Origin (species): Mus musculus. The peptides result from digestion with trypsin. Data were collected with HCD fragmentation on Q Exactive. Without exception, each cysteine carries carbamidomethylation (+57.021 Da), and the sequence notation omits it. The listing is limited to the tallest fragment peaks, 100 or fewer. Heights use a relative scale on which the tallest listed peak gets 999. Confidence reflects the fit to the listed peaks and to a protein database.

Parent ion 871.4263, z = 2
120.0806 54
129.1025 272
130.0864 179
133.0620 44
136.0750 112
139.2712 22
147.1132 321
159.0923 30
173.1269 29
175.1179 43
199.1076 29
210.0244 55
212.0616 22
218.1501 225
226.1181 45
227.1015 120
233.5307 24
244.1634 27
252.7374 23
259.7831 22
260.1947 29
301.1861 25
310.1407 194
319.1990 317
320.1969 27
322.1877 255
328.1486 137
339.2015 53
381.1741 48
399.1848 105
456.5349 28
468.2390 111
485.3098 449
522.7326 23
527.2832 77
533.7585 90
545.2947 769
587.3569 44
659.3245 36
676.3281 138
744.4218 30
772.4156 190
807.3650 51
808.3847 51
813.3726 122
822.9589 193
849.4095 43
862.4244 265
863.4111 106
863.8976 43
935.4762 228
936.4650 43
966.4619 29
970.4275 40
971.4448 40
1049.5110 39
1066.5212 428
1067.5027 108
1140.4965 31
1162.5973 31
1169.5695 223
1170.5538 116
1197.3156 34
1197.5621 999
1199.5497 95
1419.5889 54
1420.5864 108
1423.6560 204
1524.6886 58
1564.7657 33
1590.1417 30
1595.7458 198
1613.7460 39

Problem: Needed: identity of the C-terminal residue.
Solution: Lysine, symbol K.

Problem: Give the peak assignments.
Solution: y1 +K at 147.1132, y2 +A at 218.1501, y3 +T at 319.1990, y5 +PE at 545.2947, y6 +M at 676.3281, y7 +M at 807.3650, y8 +Y at 970.4275, b5 at 659.3245, b6 +L at 772.4156, b7 +Y at 935.4762, b7(2+) at 468.2390, b8 +M at 1066.5212, b8(2+) at 533.7585, b9 +M at 1197.5621, b11 +PE at 1423.6560, b12 +T at 1524.6886, b13 +A at 1595.7458, y1-H2O at 129.1025, y1-NH3 at 130.0864, y3-H2O at 301.1861, y5-H2O at 527.2832, b8-NH3 at 1049.5110, a6 at 744.4218, a9 at 1169.5695, precursor-H2O(2+) at 862.4244, internal PE-CO at 199.1076, internal PE at 227.1015, internal PET-H2O at 310.1407, internal PET at 328.1486, internal PETA at 399.1848, imm. Y at 136.0750

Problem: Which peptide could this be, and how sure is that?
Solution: RTQCILYMMPETAK
Est. probability: 99%

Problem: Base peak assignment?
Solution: The ion b9 accounts for m/z 1197.5621: the first 9 residues (RTQCILYMM), charge 1+.

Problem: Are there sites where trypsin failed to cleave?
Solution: Missed after R1; count 1.

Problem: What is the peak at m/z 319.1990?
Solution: m/z 319.1990, ion y3, the last 3 residues (TAK), charge 1+.

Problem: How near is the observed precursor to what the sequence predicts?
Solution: m/z (calc) = 871.4253; error = +1.1 ppm.